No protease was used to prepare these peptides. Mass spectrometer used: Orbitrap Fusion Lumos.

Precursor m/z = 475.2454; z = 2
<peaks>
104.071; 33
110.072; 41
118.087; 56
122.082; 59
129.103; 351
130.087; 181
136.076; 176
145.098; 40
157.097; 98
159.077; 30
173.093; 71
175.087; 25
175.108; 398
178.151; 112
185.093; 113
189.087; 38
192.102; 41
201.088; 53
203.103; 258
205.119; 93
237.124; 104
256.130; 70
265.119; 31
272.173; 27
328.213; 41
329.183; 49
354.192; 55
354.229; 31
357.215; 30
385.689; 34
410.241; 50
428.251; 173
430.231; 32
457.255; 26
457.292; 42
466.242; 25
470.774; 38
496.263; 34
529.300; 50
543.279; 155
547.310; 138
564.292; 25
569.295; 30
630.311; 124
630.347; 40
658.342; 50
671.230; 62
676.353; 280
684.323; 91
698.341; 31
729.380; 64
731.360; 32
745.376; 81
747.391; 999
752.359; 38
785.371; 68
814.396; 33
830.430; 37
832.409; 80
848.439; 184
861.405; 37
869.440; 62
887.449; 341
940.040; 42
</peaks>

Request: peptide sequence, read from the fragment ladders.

Precursor at m/z 475.2454 and 2+, hence neutral mass 948.476 Da.

y series, C-terminal end first, starting from the mass of water plus a proton (19.018):
y1 118.087: +99.069 = V
y2 205.119: +87.032 = S
y 547.310: +342.191 = possibly R + W
y 676.353: +129.043 = E
y 747.391: +71.038 = A
y 848.439: +101.048 = T
Remainder from the last y ion to MH+: 101.04 = T

The b series is read from the N-terminus and starts from a proton (1.007):
b2 203.103: +202.096 = possibly A + M, or C + V, or T + T
b 630.347: +427.244 = a gap that this step does not resolve
b 745.376: +115.029 = D
b 832.409: +87.033 = S
Subtracting water and the last b ion from MH+: 99.06 = V

Between the cleavages of b 630.347 and y 547.310, by the precursor mass: 227.17 = possibly K + V

So far the sequence reads TTAE[227.17]DSV, with masses in place of the unread parts.

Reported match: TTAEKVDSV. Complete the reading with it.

227.17 Da is KV, whose residues add up to 227.163.
Calculated mass 948.476 Da; observed 948.476 Da.

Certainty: 0.99
Annotated peaks: y1 118.09, y2 205.12, y5 547.31, y6 676.35, y7 747.39, y8 848.44, b2 203.10, b6 630.35, b7 745.38, b8 832.41, y5-H2O 529.30, y6-H2O 658.34, y7-H2O 729.38, y8-H2O 830.43, b2-H2O 185.09, b3-H2O 256.13, b8-H2O 814.40, a2 175.11, prec-H2O++ 466.24, TA-CO internal 145.10, TA internal 173.09, AE internal 201.09, AEK internal 329.18, EKV internal 357.22, AEKV internal 428.25, TAEK internal 430.23